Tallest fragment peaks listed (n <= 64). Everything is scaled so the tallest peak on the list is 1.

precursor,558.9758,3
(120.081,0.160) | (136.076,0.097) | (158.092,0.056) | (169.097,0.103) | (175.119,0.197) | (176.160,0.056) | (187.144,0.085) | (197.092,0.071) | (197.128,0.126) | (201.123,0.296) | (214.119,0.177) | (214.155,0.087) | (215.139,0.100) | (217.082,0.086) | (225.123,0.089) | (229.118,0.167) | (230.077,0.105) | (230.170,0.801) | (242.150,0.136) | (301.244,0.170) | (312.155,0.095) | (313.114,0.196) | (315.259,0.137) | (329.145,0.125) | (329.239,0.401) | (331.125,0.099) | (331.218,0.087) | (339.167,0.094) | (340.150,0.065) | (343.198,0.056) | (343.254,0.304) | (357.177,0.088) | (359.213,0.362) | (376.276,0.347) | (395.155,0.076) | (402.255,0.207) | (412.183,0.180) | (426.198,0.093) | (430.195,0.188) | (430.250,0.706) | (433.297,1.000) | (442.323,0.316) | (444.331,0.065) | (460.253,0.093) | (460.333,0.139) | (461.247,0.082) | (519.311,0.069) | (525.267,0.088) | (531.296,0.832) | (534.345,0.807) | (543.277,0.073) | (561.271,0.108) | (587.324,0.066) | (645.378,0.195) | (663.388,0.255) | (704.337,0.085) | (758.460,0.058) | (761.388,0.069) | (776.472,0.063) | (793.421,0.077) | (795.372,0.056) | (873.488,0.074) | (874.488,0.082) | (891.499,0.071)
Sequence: VNDTIQIDLETGK(tmt)
Conf.: 99%
Modified residues: a TMT 6/10/11-plex tag on K13 | Chemical formula: C69[13C]4H124N17[15N]O26 | Calculated mass: 1673.9039 Da | Explained intensity: 43% | Cleavages seen: 10 of 12 | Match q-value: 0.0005 | From protein: Small ribosomal subunit protein eS4, X isoform (RPS4X, P62701) | Residues: 156-168 | Organism: Homo sapiens | Neutral mass: 1673.906 Da | Residues the ladder does not order: V1-N2, Q6-I7
Peaks accounted for:
197.092 → b2-NH3
214.119 → b2
230.170 → whole tag
313.114 → internal-NDT-H2O
329.145 → b3
331.125 → internal-NDT
343.198 → internal-TIQ
357.177 → internal-QID
376.276 → y1
412.183 → b4-H2O
430.195 → b4
433.297 → y2
525.267 → b5-H2O
534.345 → y3
543.277 → b5
645.378 → y4-H2O
663.388 → y4
758.460 → y5-H2O
776.472 → y5
873.488 → y6-H2O
874.488 → y6-H2O isotope
891.499 → y6

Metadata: The sample under study is from Homo sapiens. Sample details: strain: HEK293; material: cell lysate; treatment: anti-myc co-immunoprecipitation (PMP22 bait); extract: anti-myc immunoprecipitate; method: TMT 6-plex, MudPIT LC-MS/MS. The digestion used trypsin. Tandem mass spectra were obtained by HCD.